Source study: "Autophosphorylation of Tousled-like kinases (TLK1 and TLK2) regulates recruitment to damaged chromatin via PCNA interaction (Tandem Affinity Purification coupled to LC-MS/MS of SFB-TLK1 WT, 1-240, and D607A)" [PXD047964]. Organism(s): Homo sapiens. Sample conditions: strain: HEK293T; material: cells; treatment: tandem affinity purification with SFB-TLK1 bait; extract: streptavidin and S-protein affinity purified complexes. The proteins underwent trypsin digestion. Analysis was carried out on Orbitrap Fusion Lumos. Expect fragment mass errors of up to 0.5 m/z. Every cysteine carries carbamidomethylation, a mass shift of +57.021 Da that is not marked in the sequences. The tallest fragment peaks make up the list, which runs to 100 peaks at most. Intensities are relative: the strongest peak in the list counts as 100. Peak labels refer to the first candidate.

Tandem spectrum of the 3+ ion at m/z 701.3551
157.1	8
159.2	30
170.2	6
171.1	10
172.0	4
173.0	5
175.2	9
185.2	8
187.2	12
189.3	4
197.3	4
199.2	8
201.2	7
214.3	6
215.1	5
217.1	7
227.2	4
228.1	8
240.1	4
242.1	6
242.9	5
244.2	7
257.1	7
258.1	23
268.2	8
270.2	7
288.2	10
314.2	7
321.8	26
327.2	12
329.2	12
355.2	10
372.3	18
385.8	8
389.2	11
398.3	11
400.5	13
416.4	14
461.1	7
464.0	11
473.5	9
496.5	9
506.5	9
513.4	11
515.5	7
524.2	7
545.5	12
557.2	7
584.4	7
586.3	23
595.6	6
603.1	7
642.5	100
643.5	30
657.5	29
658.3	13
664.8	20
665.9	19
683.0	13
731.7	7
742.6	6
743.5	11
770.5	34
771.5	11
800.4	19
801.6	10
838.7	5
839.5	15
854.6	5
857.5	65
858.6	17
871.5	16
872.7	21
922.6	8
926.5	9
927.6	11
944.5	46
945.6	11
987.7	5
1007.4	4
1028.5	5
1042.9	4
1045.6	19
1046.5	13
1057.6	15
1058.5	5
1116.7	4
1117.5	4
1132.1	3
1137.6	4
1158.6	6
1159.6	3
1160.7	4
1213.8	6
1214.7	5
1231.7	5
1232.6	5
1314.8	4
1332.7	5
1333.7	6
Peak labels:
175.2: y1
288.2: y2
416.4: y3
545.5: y4
642.5: y5
321.8: y5^2
743.5: y6
800.4: y7
857.5: y8
944.5: y9
1045.6: y10
1116.7: y11
1231.7: y12
1332.7: y13
987.7: y19^2
258.1: b2
329.2: b3
586.3: b5
657.5: b6
770.5: b7
385.8: b7^2
871.5: b8
1057.6: b10
1158.6: b11
398.3: y3-H2O
839.5: y8-H2O
926.5: y9-H2O
927.6: y9-NH3
1028.5: y10-NH3
240.1: b2-H2O
854.6: b8-NH3
372.3: a4 or y6^2
159.2: Imm-W
643.5: y5 isotope
658.3: b6 isotope
771.5: b7 isotope
801.6: y7 isotope
858.6: y8 isotope
945.6: y9 isotope
1046.5: y10 isotope
1058.5: b10 isotope
1159.6: b11 isotope
1232.6: y12 isotope
Sequence: KEAAWAITN[Deamidated]ATSGGTPEQIR
Confidence: high
Mods: deamidation on N9 | Formula: C90H144N26O32 | Monoisotopic mass: 2101.0440 Da | Precursor mass error: -0.3 ppm | Matched intensity: 63%